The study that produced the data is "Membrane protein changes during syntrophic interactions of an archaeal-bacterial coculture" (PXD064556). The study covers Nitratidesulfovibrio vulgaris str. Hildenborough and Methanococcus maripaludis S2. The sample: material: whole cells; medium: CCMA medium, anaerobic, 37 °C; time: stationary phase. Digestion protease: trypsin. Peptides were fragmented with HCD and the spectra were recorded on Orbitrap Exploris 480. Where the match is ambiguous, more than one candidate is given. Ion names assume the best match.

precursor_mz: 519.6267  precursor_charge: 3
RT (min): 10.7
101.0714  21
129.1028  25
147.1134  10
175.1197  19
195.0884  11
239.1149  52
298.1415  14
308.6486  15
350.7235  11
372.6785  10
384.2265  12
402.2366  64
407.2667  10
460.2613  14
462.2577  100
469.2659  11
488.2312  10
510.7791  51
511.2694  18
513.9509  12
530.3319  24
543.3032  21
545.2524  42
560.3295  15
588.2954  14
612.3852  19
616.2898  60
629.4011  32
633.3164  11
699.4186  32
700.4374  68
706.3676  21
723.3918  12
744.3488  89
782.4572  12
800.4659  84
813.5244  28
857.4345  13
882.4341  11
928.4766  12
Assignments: 744.3488 -> b7 | 700.4374 -> y7 | 402.2366 -> y4 | 616.2898 -> b6 | 545.2524 -> b5 | 629.4011 -> y6 | 813.5244 -> y8 | 129.1028 -> y1-18 | 530.3319 -> y5 | 101.0714 -> immonium Q | 308.6486 -> b6^2 | 588.2954 -> a6 | 857.4345 -> b8 | 513.9509 -> precursor-17^3 | 928.4766 -> b9 | 384.2265 -> y4-18 | 350.7235 -> y7^2 | 488.2312 -> b4 | 372.6785 -> b7^2 | 407.2667 -> y8^2 | 147.1134 -> y1
Proposed sequence: RMAEGAQLAVKPSAK
Confidence: almost certain
Chemical formula: C66H117N21O20S
Calculated monoisotopic mass: 1555.8504 Da
Mass error: +5.0 ppm
Matched intensity: 53%
Bond coverage: 9 of 14
Taxon: Methanococcus maripaludis
Precursor neutral mass: 1555.858 Da
Residues the ladder does not order: R1-E4, P12-A14